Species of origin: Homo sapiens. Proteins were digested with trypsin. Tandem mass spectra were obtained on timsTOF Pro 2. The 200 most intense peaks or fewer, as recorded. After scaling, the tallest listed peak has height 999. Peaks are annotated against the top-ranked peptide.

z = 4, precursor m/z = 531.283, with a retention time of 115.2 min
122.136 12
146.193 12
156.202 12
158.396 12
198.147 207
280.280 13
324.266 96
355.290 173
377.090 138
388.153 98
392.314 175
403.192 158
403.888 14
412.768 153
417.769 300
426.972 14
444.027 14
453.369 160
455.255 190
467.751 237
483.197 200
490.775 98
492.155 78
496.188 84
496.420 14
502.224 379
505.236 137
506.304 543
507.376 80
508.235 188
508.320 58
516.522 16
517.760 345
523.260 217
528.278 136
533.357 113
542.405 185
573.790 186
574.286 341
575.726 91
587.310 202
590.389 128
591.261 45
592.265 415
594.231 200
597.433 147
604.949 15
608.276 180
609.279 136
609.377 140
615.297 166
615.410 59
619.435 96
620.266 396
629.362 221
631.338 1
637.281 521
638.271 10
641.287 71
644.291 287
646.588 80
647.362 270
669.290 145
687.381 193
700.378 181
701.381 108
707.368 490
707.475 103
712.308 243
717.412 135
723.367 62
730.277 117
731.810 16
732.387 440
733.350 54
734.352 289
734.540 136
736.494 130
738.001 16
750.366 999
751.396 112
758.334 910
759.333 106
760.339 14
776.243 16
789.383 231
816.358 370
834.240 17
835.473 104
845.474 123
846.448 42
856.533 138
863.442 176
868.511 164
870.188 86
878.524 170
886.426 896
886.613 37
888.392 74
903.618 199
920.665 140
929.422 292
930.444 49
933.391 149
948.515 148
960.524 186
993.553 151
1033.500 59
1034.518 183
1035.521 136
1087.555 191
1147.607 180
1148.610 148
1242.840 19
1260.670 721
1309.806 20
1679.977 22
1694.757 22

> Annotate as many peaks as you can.
y(4)+ 528.278
y(6)+ 758.334
y(7)+ 886.426
y(8)+ 1033.500
y(9)++ 573.790
b(5)+ 637.281
b(6)+ 750.366
b(7)+ 863.442
b(3)-H2O+ 403.192
b(4)-NH3+ 505.236
b(5)-NH3+ 620.266
b(6)-NH3+ 733.350
y(6)+ isotope 759.333
y(6)+ 2nd isotope 760.339

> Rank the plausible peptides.
YKETDLLILFKDDYFAK
Confidence: very high, 99%

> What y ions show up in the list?
y4, y6, y7, y8 and y9.